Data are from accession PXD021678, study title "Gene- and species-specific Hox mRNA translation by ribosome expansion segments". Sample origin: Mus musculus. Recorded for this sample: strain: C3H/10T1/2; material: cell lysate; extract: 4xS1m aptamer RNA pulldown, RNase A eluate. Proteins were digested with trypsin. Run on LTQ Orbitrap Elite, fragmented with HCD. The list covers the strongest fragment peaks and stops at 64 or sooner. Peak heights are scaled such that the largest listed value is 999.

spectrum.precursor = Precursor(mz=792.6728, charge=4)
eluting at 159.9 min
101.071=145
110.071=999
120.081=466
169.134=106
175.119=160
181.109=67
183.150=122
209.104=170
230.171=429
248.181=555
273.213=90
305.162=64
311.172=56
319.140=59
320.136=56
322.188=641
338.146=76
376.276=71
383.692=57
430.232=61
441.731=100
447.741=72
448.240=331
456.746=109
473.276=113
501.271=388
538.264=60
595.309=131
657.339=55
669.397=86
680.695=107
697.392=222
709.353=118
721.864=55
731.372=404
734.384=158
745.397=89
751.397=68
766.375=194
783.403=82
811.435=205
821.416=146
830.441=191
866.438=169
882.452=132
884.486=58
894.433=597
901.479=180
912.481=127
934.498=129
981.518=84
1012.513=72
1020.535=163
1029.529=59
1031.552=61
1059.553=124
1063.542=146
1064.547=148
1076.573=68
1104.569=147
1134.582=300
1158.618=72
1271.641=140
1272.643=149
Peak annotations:
101.071,Imm-Q
110.071,Imm-H
120.081,Imm-F
175.119,y1
230.171,whole tag
305.162,y2-NH3
319.140,internal-FNG
320.136,internal-HAE-H2O
322.188,y2
338.146,internal-HAE
538.264,y4
734.384,y6
745.397,b17^3
821.416,y7
934.498,y8
1063.542,y9
1064.547,y9 isotope
1134.582,y10
1271.641,y11
1272.643,y11 isotope
Top candidate: [+229.1629]-VIDLNNRWFNGQPIHAELSPVTDFR - 0.90
Chemical formula: C141[13C]4H220N39[15N]O40
Bonds covered: 9 of 24
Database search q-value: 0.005
Protein's organism: Mus musculus
Measured neutral mass: 3166.662 Da